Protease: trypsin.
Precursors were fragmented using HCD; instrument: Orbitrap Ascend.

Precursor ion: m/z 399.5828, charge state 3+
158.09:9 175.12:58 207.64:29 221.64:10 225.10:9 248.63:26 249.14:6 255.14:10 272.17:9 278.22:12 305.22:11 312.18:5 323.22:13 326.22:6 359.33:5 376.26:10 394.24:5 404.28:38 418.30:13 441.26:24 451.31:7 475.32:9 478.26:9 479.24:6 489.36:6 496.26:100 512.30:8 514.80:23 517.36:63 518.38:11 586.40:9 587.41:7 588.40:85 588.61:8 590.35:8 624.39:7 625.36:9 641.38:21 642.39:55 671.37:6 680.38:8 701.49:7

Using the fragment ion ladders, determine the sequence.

Precursor m/z 399.5828 at 3+ works out to 1195.727 Da neutral mass.

y ladder, starting at 19.018 for water plus a proton, read from the C-terminus:
y1 175.12: +156.10 = R
y2 312.18: +137.06 = H
y4 496.26: +184.08 = a gap that could be P + S
y6 680.38: +184.12 = a gap that could be A + L/I
What is left from the last y ion to MH+: 516.35 = a gap that could be L/I + V, after taking off the terminal +304.21

b ions in order from the N-terminus, measured from a proton (1.007):
b1 404.28: +403.27 = V with the terminal +304.21
b2 517.36: +113.08 = L/I
b3 588.40: +71.04 = A
b4 701.49: +113.09 = L/I

These steps get as far as [TMTpro]-VLAL(184.08 Da)HR, leaving the gaps open. Leu and Ile weigh the same, so both are written L.

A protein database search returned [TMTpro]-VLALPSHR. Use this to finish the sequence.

184.08: PS, 184.085 by calculation
Whole peptide: calculated 1195.736 Da, measured 1195.727.

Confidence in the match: near certain
Ion assignments: y1-NH3 (158.09) | y1 (175.12) | y4^2+ (248.63) | y2 (312.18) | b1 (404.28) | y4-NH3 (479.24) | y4 (496.26) | b2 (517.36) | b3 (588.40) | y6 (680.38) | b4 (701.49)